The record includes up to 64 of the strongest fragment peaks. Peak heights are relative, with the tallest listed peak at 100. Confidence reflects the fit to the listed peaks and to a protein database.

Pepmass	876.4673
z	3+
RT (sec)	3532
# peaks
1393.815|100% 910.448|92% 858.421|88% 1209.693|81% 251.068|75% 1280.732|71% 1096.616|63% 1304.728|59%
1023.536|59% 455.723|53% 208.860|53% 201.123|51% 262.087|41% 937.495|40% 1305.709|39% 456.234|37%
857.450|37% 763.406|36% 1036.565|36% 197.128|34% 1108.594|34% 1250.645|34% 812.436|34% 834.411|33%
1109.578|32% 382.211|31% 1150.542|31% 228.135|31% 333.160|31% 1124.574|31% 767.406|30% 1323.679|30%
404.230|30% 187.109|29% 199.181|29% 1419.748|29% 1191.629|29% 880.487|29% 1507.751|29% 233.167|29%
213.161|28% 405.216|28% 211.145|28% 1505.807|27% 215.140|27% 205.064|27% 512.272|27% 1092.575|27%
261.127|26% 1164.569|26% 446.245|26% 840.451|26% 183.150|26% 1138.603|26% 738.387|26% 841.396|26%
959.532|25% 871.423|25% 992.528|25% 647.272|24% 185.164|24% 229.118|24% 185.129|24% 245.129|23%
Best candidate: HSPNTILM[Oxidation]IVSNPVDILTYVAWK [0.90]
Molecular formula: C121H191N29O34S; Monoisotopic mass: 2626.3829 Da; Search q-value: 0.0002; Measured neutral mass: 2626.380 Da
Fragment annotation: 382.211 [b7 2+]; 404.230 [y3]; 455.723 [b8 2+]; 512.272 [b9 2+]; 763.406 [b7]; 767.406 [y6]; 880.487 [y7]; 910.448 [b8]; 959.532 [b9-CH4SO]; 1023.536 [b9]; 1096.616 [y19 2+]; 1108.594 [y9]; 1191.629 [b11-H2O]; 1304.728 [y11]; 1323.679 [b12]; 1505.807 [y13]

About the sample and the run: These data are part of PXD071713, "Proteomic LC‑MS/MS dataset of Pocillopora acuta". The sample was obtained from Pocillopora acuta. Sample details: material: whole larvae (pool of 10); time: stage 4 settler. The digest was prepared with trypsin. MS2 spectra: HCD, acquired on Q Exactive HF.